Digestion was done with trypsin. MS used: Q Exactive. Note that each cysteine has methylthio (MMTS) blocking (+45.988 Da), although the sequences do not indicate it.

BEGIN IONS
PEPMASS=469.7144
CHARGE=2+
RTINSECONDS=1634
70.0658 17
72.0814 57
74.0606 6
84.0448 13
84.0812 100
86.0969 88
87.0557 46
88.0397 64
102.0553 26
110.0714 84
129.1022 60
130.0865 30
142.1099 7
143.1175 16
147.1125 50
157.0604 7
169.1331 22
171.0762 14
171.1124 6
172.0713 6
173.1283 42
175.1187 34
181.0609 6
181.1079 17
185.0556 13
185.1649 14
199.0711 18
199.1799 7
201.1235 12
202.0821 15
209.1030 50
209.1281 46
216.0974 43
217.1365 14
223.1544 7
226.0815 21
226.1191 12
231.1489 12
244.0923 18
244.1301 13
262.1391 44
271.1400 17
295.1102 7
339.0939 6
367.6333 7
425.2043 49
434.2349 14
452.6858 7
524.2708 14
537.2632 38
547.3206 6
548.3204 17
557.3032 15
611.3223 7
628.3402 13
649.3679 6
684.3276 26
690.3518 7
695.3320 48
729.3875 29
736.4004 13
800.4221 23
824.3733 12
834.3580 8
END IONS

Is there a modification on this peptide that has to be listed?
Nope.

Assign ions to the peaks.
y1 (147.1125); y2 (262.1391); y3 (425.2043); y4 (524.2708); y6 (695.3320); y7 (824.3733); b2 (244.0923); y1-H2O (129.1022); y1-NH3 (130.0865); y2-H2O (244.1301); b2-H2O (226.0815); a1 (87.0557); a2 (216.0974); int. GNV (271.1400); immonium V (72.0814); immonium E-H2O (84.0448); immonium K-NH3 (84.0812); immonium D (88.0397); immonium E (102.0553)

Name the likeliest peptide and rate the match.
NEGNVYDK (prob. 99%)
Probable second peptide in the scan: HATAPAVDR/2 at m/z 469.25, with y1 (175.1187); b2 (209.1030); y5 (557.3032); y6 (628.3402); y7 (729.3875); y8 (800.4221)